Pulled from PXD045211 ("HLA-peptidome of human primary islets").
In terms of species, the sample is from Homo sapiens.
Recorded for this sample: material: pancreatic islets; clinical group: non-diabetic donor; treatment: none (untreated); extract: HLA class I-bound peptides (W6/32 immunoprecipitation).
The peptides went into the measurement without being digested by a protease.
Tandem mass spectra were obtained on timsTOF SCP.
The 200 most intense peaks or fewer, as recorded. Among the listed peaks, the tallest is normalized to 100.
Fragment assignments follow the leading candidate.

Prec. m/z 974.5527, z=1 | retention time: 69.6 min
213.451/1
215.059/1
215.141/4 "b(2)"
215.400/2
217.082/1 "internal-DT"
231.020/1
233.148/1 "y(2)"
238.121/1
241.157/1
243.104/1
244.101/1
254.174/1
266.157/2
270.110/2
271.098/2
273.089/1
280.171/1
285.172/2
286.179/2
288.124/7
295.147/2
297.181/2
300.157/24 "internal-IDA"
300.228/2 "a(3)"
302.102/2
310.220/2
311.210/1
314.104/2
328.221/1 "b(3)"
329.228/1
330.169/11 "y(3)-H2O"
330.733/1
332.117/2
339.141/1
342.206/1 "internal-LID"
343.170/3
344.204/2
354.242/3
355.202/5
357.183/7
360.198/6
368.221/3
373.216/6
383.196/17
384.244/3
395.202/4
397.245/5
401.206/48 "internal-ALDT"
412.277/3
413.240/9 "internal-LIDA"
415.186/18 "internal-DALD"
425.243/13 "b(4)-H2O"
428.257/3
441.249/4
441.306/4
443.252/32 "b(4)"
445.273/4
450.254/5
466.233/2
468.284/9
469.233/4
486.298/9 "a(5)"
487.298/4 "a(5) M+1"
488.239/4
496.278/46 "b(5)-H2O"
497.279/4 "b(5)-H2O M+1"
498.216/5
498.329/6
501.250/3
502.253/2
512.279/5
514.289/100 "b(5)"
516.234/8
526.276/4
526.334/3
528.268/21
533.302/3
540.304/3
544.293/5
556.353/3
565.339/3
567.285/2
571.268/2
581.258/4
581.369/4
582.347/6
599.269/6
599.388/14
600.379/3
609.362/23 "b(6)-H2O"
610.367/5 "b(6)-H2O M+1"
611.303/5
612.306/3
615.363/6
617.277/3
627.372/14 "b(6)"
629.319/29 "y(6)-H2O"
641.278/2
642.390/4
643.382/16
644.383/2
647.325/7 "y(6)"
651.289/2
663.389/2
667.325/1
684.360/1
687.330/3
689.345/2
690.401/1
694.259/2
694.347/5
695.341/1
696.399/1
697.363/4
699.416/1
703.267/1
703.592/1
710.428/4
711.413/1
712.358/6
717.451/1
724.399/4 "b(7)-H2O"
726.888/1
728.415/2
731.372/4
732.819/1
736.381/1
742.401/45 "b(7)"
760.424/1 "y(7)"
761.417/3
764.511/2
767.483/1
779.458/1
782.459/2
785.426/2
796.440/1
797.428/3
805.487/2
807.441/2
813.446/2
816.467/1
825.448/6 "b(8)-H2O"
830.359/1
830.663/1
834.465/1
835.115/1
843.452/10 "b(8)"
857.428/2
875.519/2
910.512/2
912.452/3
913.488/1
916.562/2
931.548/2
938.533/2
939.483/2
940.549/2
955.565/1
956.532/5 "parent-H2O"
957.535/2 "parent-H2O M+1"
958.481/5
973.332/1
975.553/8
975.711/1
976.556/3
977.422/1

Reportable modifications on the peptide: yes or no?
No, none to report.

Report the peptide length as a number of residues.
9 residues long.

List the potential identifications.
TLIDALDTL
ID confidence: 0.99
Competing matches: none

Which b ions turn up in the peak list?
b2, b3, b4, b5, b6, b7 and b8.

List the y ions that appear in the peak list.
y2, y6 and y7.

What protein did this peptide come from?
ER degradation-enhancing alpha-mannosidase-like protein 2 (EDEM2, Q9BV94), residues 77 to 85.

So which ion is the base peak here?
At m/z 514.289 the ion is b(5), which denotes the first 5 residues (TLIDA), charge 1+.